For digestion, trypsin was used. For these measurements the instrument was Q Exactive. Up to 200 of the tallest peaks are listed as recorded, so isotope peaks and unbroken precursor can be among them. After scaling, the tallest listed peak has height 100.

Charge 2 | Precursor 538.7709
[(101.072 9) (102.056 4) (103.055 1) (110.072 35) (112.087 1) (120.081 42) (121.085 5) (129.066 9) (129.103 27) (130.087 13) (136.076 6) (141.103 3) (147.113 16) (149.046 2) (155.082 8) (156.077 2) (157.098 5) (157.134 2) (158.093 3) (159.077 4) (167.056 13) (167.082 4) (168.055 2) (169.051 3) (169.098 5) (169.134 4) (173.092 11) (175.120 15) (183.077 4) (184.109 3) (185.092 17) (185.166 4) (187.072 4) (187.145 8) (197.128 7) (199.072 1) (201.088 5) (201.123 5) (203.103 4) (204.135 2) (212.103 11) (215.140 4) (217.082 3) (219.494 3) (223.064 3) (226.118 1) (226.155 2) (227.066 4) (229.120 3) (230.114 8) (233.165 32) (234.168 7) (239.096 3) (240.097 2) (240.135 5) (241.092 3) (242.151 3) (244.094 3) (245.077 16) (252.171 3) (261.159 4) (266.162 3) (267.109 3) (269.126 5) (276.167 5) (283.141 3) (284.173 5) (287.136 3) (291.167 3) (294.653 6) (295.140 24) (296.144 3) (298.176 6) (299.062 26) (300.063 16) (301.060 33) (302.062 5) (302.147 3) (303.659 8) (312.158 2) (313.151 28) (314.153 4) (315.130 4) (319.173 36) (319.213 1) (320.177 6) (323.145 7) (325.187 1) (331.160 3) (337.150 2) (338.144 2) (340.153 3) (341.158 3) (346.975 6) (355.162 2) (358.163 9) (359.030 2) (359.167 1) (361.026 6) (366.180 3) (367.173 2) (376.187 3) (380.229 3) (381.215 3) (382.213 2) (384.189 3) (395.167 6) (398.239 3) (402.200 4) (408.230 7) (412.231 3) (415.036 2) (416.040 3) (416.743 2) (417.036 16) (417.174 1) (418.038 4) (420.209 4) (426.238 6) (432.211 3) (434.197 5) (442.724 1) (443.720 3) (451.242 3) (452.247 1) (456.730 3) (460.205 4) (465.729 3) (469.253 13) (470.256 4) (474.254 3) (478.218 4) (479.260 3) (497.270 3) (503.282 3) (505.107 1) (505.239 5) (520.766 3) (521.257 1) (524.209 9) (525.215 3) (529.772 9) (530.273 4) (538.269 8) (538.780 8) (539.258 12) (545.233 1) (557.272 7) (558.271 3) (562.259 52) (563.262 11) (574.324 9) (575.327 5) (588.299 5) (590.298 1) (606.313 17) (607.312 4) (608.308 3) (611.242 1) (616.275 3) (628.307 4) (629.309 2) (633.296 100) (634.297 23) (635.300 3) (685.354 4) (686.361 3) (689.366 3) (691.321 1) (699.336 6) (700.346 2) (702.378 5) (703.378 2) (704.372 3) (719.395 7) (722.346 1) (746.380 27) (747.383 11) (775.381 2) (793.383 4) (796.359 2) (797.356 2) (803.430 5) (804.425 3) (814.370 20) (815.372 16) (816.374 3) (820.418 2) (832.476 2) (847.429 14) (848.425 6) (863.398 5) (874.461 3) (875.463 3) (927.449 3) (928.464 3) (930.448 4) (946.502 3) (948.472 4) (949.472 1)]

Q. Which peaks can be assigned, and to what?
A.
a2: 101.072
immonium R-NH3: 112.087
b2: 129.066
y1-NH3: 158.093
y1: 175.120
b3-H2O: 212.103
b3: 230.114
internal-IAG: 242.151
internal-GAD: 244.094
y3-NH3: 302.147
b4-H2O: 313.151
b4-H2O isotope: 314.153
internal-AGAD: 315.130
y3: 319.173
y3 isotope: 320.177
b4: 331.160
y4-NH3: 417.174
b5-H2O: 426.238
y4: 434.197
b6-H2O: 497.270
y5: 505.239
y6-NH3: 545.233
y6: 562.259
y6 isotope: 563.262
y7-NH3: 616.275
y7: 633.296
y7 isotope: 634.297
y7 2nd isotope: 635.300
y8: 746.380
y8 isotope: 747.383
y9: 847.429
y9 isotope: 848.425
y10: 948.472
y10 isotope: 949.472

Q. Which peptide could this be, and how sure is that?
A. GATTIAGADGSR (0.99)

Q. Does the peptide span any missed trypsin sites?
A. None present.

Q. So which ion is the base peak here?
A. mz=633.296; ion=y7; description=the last 7 residues (AGADGSR), charge 1+